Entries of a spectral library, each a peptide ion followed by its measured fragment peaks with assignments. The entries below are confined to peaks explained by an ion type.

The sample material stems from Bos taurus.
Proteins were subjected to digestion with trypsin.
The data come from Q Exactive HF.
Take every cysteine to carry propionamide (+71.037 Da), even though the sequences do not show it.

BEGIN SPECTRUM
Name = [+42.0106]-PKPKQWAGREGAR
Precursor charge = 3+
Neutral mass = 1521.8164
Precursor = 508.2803
#Ion m/z|I(rel)|ion
175.119|0.15|y1+
183.112|0.05|b3++
246.157|0.05|y2+
323.169|0.04|y6++
358.686|0.04|y7++
645.331|0.59|y6+
692.371|0.05|y12++
716.367|1.00|y7+
861.477|0.05|b7-NH3+
902.463|0.28|y8+
END SPECTRUM
Confidence: probable

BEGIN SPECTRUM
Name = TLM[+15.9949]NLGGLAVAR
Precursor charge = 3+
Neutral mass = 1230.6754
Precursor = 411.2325
#Ion m/z|I(rel)|ion
86.097|1.00|Imm-L/I
143.118|0.19|internal LG-CO
158.093|0.05|y1-NH3+
171.112|0.09|internal LG
175.119|0.13|y1+
187.144|0.08|a2+
208.634|0.07|y4++
229.128|0.06|y2-NH3+
234.090|0.04|internal M[+15.9949]N-CO
246.156|0.20|y2+
262.086|0.12|internal M[+15.9949]N
265.178|0.04|y5++
345.224|0.34|y3+
416.261|0.81|y4+
476.215|0.11|b4+
529.346|0.06|y5+
586.369|0.16|y6+
639.345|0.06|b7-CH4SO+
643.387|0.14|y7+
685.336|0.06|b7-H2O+
686.319|0.13|b7-NH3+
703.341|0.10|b7+
END SPECTRUM
Confidence: secure